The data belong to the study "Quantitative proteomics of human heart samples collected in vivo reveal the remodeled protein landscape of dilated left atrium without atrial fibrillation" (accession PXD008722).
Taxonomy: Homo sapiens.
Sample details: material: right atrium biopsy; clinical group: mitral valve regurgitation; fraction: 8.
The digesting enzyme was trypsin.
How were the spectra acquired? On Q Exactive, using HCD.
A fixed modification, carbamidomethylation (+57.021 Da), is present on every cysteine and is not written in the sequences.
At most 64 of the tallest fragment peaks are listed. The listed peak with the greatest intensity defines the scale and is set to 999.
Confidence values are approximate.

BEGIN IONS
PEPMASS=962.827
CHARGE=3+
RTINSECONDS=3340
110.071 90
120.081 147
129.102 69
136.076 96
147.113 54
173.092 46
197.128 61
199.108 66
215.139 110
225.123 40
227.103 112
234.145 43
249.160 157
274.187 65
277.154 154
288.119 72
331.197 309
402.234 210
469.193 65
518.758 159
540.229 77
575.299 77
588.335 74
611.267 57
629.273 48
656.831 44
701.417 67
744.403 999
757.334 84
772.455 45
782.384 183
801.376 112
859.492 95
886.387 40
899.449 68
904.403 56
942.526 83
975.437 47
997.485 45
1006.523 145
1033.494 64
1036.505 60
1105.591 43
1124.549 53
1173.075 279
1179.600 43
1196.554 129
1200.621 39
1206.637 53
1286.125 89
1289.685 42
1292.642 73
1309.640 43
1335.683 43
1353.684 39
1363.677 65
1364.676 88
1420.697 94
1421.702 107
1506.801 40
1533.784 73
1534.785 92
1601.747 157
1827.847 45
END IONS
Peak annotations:
* 147.113 = y1
* 234.145 = y2
* 331.197 = y3
* 402.234 = y4
* 588.335 = y6
* 701.417 = y7
* 772.455 = y8
* 859.492 = y9
* 1006.523 = y10
* 1105.591 = y11
* 1206.637 = y12
* 1353.684 = y13
* 277.154 = b2
* 1292.642 = b10
* 1363.677 = b11
* 1420.697 = b12
* 1533.784 = b13
* 129.102 = y1-H2O
* 942.526 = y10-CH4SO
* 1289.685 = y13-CH4SO
* 249.160 = a2
* 1335.683 = a11
* 120.081 = imm F
* 136.076 = imm Y
* 1364.676 = b11 M+1
* 1421.702 = b12 M+1
* 1534.785 = b13 M+1
Best candidate: IYFPIRDSWNAGIM[Oxidation]TVM[Oxidation]SALSVAPSK [almost certain]
Modifications: oxidation on M14 and oxidation on M17
Formula: C130H204N32O38S2
Matched intensity: 40%
Bond coverage: 16 of 25
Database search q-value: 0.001
Precursor neutral mass: 2885.459 Da
Order not shown by the fragments: I1-Y2, F3-N10, S21-V22